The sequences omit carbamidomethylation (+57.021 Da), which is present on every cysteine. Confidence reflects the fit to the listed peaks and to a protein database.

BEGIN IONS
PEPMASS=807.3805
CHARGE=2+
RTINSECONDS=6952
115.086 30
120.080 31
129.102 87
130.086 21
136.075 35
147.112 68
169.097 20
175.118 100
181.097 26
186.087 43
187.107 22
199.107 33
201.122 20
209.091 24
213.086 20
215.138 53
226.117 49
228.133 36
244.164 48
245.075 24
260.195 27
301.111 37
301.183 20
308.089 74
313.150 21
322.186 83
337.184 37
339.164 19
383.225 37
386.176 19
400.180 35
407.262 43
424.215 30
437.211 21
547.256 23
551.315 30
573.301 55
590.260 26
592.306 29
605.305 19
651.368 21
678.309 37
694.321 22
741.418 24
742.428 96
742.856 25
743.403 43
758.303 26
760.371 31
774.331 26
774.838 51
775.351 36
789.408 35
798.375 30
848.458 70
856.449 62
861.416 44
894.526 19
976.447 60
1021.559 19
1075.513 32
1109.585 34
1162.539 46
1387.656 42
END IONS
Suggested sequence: EPPQSVDTGLHYDR (confidence 99%)
Modifications: none
Elemental formula: C69H104N20O25
Monoisotopic mass: 1612.7481 Da
Bond coverage: 9 of 13
Source protein: Nucleobindin-2a isoform X1 (nucb2a, A0AC58FXX9)
Location: 42-55
Species: Danio rerio
Measured neutral mass: 1612.746 Da
Fragment ions: y(1) 175.118, y(8) 976.447, y(10) 1162.539, y(7) 861.416, y(12) 1387.656, imm(Y) 136.075, a(2) 199.107, y(9) 1075.513, y(6) 760.371, precursor-H2O^2 798.375, y(4) 590.260, y(13)^2 742.856, b(2)-H2O 209.091, int. PQS 313.150

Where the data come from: Species sampled: Danio rerio. The sample: material: whole brain homogenate. Protease used: trypsin. Acquired on Q Exactive.